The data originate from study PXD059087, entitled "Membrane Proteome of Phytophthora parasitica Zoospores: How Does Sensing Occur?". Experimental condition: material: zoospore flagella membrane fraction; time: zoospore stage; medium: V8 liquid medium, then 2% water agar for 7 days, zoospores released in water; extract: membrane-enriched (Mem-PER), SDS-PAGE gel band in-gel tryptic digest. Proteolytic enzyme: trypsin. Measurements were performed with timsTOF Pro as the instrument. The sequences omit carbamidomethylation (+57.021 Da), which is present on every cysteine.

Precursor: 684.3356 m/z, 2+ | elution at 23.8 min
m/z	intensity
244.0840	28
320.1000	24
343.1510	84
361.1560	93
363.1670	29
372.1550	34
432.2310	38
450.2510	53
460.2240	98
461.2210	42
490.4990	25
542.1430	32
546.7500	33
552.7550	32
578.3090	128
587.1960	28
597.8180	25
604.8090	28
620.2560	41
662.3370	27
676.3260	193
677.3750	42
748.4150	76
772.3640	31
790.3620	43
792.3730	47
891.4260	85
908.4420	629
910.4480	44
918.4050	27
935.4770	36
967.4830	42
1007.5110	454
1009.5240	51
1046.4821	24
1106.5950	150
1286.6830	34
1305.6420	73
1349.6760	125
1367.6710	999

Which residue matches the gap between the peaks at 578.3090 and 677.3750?
The separation is 99.0660, consistent with valine (V) at residue mass 99.0684.

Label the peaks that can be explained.
450.2510: y3, 578.3090: y4, 677.3750: y5, 748.4150: y6, 908.4420: y7, 1007.5110: y8, 1106.5950: y9, 361.1560: b3, 460.2240: b4, 620.2560: b5, 790.3620: b7, 1046.4821: b9, 891.4260: y7-NH3, 432.2310: a4, 1367.6710: precursor

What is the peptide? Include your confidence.
CTVVCAVQQFR
Confidence: 99%